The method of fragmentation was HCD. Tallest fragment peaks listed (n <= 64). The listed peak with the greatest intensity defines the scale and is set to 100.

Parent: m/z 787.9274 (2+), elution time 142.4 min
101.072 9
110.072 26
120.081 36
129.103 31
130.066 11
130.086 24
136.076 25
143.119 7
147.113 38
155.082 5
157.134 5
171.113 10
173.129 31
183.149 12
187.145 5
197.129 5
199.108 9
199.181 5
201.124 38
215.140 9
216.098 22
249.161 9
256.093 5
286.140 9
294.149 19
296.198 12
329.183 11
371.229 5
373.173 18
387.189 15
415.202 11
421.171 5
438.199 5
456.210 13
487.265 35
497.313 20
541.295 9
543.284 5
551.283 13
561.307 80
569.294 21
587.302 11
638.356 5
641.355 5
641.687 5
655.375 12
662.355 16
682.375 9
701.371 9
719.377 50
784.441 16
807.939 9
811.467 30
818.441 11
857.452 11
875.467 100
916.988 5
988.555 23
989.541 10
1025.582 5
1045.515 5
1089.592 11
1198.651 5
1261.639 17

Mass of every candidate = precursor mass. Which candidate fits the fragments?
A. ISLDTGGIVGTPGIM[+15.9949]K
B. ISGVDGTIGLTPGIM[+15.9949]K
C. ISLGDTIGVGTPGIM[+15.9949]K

C
Series b and y, matched ions: 10 for A, 5 for B and 13 for C.

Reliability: 99%
Assignments:
y1-H2O 129.10
y1-NH3 130.09
LG-CO internal 143.12
y1 147.11
PG internal 155.08
LG internal 171.11
a2 173.13
TI-CO internal 187.15
TI-H2O internal 197.13
TP internal 199.11
b2 201.12
TI internal 215.14
LGD internal 286.14
y2 294.15
b3-H2O 296.20
b4 371.23
SLGD internal 373.17
LGDT internal 387.19
PGIM[+15.9949] internal 415.20
y5-CH4SO 497.31
y5 561.31
b6-H2O 569.29
b6 587.30
y7-CH4SO 655.38
y6 662.36
b7-H2O 682.38
y7-H2O 701.37
y7 719.38
y9-CH4SO 811.47
y8 818.44
y9-H2O 857.45
y9 875.47
y10 988.56
y11 1089.59
y13 1261.64